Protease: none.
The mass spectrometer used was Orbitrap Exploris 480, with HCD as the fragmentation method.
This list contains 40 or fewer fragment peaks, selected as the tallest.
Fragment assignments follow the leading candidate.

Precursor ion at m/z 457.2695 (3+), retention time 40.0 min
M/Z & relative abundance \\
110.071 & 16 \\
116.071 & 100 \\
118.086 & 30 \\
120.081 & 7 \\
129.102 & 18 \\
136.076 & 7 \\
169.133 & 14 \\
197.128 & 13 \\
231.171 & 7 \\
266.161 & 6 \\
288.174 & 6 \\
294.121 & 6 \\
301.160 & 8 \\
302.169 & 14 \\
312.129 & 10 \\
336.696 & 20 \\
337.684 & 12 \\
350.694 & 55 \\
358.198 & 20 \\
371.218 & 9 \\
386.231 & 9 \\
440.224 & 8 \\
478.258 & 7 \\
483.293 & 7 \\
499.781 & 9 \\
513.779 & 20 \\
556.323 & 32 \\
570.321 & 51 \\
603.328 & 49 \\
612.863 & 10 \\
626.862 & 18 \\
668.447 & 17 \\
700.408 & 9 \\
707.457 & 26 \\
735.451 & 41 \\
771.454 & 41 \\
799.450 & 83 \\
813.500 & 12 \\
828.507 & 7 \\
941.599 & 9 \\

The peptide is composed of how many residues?
12 residues in total.

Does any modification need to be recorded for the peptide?
Negative.

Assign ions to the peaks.
570.32 b10²⁺ | 118.09 y1 | 513.78 b9²⁺ | 626.86 b11²⁺ | 668.45 y6 | 110.07 imm(H) | 312.13 b3 | 440.22 b4 | 136.08 imm(Y) | 478.26 b8²⁺ | 231.17 y2 | 294.12 b3-H2O

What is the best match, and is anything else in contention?
SSHKYVPRAILV (0.99)

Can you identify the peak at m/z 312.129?
m/z 312.129 represents b3, namely the first 3 residues (SSH), charge 1+.

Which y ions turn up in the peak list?
y1, y2 and y6.

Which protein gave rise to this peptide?
Tubulin beta-3 chain (TUBB3, Q13509, Homo sapiens), residues 55 to 66.

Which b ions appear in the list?
b3, b4, b8, b9, b10 and b11.